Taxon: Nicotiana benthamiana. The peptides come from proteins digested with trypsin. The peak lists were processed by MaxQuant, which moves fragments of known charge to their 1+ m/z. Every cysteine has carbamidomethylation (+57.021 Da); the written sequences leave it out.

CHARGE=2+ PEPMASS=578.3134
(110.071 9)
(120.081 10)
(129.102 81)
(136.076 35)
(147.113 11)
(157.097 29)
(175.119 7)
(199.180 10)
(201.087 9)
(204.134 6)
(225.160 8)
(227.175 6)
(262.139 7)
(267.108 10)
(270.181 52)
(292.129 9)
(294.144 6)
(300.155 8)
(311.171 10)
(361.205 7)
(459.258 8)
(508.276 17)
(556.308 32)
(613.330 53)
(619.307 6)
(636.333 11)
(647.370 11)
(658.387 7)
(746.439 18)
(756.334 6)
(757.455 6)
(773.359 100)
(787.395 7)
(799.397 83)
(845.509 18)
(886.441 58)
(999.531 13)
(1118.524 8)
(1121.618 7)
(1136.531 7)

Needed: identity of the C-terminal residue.
Lysine, symbol K.

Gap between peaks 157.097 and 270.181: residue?
The residue mass of leucine or isoleucine (L/I) is 113.084, which matches the gap of 113.084.

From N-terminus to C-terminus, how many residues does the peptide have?
Its length is 12 residues.

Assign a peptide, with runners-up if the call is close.
GVLLCGPPGTGK
Match confidence: very strong, 99%

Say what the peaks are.
| m/z | ion |
|---|---|
| 129.102 | a2 |
| 147.113 | y1 |
| 157.097 | b2 |
| 199.180 | int. LL-CO |
| 204.134 | y2 |
| 227.175 | int. LL |
| 270.181 | b3 |
| 459.258 | y5 |
| 556.308 | y6 |
| 613.330 | y7 |
| 756.334 | y8-NH3 |
| 773.359 | y8 |
| 886.441 | y9 |
| 999.531 | y10 |